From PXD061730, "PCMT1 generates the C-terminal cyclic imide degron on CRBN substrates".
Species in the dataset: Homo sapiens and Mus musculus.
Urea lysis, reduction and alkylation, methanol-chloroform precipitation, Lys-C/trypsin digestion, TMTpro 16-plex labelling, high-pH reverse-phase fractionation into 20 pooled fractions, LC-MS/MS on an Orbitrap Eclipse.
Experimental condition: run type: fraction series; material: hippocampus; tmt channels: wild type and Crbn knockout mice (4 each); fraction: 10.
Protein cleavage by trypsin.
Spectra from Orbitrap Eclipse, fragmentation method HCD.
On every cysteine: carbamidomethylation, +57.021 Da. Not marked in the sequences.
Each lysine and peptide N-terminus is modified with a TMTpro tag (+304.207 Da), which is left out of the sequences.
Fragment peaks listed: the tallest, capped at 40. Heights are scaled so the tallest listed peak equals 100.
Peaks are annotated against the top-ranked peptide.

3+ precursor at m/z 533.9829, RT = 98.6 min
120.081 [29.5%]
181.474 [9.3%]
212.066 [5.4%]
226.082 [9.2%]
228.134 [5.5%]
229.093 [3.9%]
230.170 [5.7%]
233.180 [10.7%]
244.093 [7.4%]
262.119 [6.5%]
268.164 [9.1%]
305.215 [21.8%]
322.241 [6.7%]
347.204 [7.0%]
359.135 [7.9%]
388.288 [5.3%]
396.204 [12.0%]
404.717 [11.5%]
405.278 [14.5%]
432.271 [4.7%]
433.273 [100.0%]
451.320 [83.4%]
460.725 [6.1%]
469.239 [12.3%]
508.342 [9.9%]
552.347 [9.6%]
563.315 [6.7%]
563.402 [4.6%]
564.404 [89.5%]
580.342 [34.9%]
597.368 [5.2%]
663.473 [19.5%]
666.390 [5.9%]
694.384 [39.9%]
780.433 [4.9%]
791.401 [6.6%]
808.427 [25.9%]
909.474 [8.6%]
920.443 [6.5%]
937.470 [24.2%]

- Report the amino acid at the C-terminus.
  K (lysine).

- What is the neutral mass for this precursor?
  1598.927 Da [(m/z − 1.00728) × 3].

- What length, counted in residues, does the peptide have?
  The peptide is 8 residues long.

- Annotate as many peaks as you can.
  {"immonium F": 120.081, "NE-H2O internal": 226.082, "NN internal": 229.093, "NE internal": 244.093, "FN internal": 262.119, "whole tag": 305.215, "a1": 405.278, "b1": 433.273, "y1": 451.320, "a2": 552.347, "b2-NH3": 563.315, "y2": 564.404, "b2": 580.342, "y3": 663.473, "a3": 666.390, "b3": 694.384, "a4": 780.433, "b4-NH3": 791.401, "b4": 808.427, "a5": 909.474, "b5-NH3": 920.443, "b5": 937.470}

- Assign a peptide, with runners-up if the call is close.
  QFNNEVLK
ID confidence: confident